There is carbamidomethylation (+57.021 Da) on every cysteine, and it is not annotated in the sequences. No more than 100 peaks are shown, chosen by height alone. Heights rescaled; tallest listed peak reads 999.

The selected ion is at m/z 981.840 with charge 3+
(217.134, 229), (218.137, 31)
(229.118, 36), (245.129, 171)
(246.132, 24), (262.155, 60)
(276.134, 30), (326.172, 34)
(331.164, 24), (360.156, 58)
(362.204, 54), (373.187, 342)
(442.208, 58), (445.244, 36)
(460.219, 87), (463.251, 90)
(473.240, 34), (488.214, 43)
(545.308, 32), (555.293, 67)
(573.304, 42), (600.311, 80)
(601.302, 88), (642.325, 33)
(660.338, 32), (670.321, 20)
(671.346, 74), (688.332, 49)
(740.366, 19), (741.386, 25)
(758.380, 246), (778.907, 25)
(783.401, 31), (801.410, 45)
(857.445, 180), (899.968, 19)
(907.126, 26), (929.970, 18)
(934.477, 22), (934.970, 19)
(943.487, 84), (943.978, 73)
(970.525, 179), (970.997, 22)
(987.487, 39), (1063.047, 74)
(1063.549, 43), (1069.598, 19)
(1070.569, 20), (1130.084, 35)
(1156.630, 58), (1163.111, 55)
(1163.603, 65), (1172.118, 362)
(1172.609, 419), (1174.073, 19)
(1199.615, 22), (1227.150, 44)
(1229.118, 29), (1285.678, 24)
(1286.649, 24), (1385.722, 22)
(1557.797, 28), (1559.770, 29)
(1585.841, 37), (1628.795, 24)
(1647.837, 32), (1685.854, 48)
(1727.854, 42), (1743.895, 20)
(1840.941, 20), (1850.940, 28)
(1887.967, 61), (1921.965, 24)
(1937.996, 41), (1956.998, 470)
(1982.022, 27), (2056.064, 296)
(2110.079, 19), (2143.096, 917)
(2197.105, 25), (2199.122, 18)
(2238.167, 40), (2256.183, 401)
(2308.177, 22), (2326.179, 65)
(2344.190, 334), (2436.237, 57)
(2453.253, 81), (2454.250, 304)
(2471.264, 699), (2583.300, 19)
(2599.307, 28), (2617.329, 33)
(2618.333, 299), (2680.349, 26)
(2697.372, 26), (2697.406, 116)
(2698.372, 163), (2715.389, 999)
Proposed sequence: LDPFQSLSVASIERDESVLVSAHTSAGK, probability 0.99
Monoisotopic mass: 2942.4985 Da
Share of listed intensity explained: 86%
Backbone bonds with an ion: 22 of 27
Ion assignments: 217.134 -> int. PF-28, 218.137 -> int. PF-28 M+1, 229.118 -> b2, 245.129 -> int. PF, 246.132 -> int. PF M+1, 276.134 -> int. FQ, 326.172 -> b3, 360.156 -> int. DPF, 362.204 -> y4, 373.187 -> int. PFQ, 445.244 -> y5-18, 460.219 -> int. PFQS, 463.251 -> y5, 473.240 -> b4, 488.214 -> int. DPFQ, 573.304 -> a5, 600.311 -> y6, 601.302 -> b5, 660.338 -> a6, 670.321 -> b6-18, 671.346 -> y7, 688.332 -> b6, 740.366 -> y8-18, 758.380 -> y8, 778.907 -> y15(2+), 783.401 -> b7-18, 801.410 -> b7, 857.445 -> y9, 899.968 -> y17(2+), 934.477 -> y18-18(2+), 943.487 -> y18(2+), 970.525 -> y10, 987.487 -> b18(2+), 1063.047 -> y21-18(2+), 1063.549 -> y21-18(2+) M+1, 1069.598 -> y11, 1156.630 -> y12, 1163.111 -> y23-18(2+), 1163.603 -> y23-18(2+) M+1, 1172.118 -> y23(2+), 1172.609 -> y23(2+) M+1, 1227.150 -> y24-18(2+), 1285.678 -> y13, 1685.854 -> y16, 1956.998 -> y19, 2056.064 -> y20, 2143.096 -> y21, 2238.167 -> y22-18, 2256.183 -> y22, 2326.179 -> b22-18, 2344.190 -> b22, 2453.253 -> y24-18, 2454.250 -> y24-17, 2471.264 -> y24, 2618.333 -> y25, 2697.372 -> y26-18, 2698.372 -> y26-17, 2715.389 -> y26

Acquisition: In terms of species, the sample is from Verticillium dahliae JR2. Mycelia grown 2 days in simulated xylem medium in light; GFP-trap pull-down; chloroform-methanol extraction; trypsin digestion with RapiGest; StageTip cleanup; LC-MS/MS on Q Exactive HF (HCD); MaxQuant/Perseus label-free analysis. Recorded for this sample: strain: JR2; material: mycelium; medium: simulated xylem medium; time: 2 days; extract: GFP pull-down eluate. Digestion of the proteins employed trypsin. Analysis was carried out on Q Exactive HF. Charge deconvolution was applied to those fragments whose charge was readable.